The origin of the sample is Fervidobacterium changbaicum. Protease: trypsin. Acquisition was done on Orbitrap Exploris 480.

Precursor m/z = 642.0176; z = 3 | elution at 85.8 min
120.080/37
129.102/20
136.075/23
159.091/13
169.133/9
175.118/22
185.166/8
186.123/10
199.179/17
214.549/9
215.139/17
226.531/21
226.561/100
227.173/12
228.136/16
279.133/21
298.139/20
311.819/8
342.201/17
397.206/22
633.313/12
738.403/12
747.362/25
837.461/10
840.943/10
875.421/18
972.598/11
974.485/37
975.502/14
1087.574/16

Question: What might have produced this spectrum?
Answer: ILDVPAEVIVQNEDITR
Confidence: almost certain, 99%

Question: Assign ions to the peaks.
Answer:
974.485	y8
747.362	y6
175.118	y1
397.206	VPAE internal
298.139	PAE internal
875.421	y7
199.179	a2
342.201	b3
1087.574	y9
633.313	y5
738.403	b7
227.173	b2
837.461	b8
186.123	y3-18(2+)